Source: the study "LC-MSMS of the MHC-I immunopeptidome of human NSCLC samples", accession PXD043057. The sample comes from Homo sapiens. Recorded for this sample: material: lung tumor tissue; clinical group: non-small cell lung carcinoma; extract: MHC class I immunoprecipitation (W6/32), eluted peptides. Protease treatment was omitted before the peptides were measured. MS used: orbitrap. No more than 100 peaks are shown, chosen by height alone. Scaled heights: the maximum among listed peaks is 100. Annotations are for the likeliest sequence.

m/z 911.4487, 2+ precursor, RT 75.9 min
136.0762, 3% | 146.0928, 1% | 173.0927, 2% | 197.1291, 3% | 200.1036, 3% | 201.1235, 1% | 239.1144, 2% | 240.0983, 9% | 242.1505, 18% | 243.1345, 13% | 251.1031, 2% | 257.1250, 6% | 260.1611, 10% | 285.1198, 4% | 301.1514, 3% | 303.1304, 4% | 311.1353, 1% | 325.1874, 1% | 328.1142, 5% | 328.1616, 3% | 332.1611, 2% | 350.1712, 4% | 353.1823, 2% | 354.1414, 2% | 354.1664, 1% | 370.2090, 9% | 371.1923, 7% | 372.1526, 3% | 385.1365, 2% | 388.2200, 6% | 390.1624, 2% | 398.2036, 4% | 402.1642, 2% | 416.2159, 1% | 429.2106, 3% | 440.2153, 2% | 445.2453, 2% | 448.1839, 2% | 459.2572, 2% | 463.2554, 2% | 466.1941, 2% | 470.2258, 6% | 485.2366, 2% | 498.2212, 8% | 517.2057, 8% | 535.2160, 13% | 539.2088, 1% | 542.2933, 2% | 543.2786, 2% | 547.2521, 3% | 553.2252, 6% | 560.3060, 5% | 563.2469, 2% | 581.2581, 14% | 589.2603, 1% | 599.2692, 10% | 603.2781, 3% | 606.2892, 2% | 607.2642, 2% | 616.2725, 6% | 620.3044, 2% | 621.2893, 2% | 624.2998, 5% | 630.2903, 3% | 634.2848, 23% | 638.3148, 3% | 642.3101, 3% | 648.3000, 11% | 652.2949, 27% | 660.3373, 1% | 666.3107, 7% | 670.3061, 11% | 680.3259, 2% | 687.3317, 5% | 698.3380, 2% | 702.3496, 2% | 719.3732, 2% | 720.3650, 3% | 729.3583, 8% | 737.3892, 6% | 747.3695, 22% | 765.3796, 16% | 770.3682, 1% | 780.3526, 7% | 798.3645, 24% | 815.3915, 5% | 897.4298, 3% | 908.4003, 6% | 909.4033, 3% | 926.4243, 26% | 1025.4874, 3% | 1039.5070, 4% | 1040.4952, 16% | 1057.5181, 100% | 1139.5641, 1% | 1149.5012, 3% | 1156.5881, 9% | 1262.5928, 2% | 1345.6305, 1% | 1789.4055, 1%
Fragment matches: 260.1611 -> y2, 388.2200 -> y3, 459.2572 -> y4, 560.3060 -> y5, 1057.5181 -> y10, 1156.5881 -> y11, 201.1235 -> b2, 416.2159 -> b5, 666.3107 -> b7, 765.3796 -> b8, 1149.5012 -> b12, 1262.5928 -> b13, 242.1505 -> y2-18, 243.1345 -> y2-17, 370.2090 -> y3-18, 371.1923 -> y3-17, 542.2933 -> y5-18, 543.2786 -> y5-17, 1039.5070 -> y10-18, 1040.4952 -> y10-17, 1139.5641 -> y11-17, 398.2036 -> b5-18, 485.2366 -> b6-18, 648.3000 -> b7-18, 747.3695 -> b8-18, 1345.6305 -> b14-18, 638.3148 -> a7, 737.3892 -> a8, 301.1514 -> int TAQ, 303.1304 -> int SGGT, 328.1142 -> int PDD, 328.1616 -> int AQQ, 332.1611 -> int SYV-18, 350.1712 -> int SYV, 385.1365 -> int PDDG, 429.2106 -> int TAQQ, 498.2212 -> int PDDGL, 599.2692 -> int PDDGLT, 136.0762 -> Y immonium
ID: ISGGTSYVPDDGLTAQQL
Posterior probability: 99%
Mods: none; Precursor mass error: +2.0 ppm; Matched intensity: 52%; Cleavages seen: 9 of 17; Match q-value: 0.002; Protein's organism: Homo sapiens; Neutral mass: 1820.883 Da